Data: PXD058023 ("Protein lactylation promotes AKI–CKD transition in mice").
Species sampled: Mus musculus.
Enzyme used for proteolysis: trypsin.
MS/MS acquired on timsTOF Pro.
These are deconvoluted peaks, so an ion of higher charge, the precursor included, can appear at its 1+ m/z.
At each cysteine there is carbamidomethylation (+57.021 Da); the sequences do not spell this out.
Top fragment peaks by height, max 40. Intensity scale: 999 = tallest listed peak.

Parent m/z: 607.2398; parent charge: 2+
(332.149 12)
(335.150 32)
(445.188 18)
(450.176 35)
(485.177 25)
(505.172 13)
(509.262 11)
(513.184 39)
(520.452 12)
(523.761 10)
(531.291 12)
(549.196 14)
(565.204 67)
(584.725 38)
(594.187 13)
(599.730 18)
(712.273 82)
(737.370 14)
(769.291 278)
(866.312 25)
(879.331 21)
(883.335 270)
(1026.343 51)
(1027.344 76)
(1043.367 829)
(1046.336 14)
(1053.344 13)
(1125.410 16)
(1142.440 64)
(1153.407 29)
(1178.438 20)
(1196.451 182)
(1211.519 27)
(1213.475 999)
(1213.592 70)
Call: AVCNGFDDCR
Est. probability: 0.99
Precursor error: -0.1 ppm | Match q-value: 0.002 | Protein match: Low-density lipoprotein receptor-related protein 2 (Lrp2, A2ARV4) | Location: 3699-3708 | Protein's organism: Mus musculus
Peak annotations: {"335.15": "y2", "450.18": "y3", "565.20": "y4", "712.27": "y5", "769.29": "y6", "883.34": "y7", "1043.37": "y8", "1142.44": "y9", "445.19": "b4", "879.33": "b8", "866.31": "y7-NH3", "1026.34": "y8-NH3", "513.18": "y8-H2O(2+)", "1125.41": "y9-NH3", "485.18": "b5-NH3", "1213.48": "precursor"}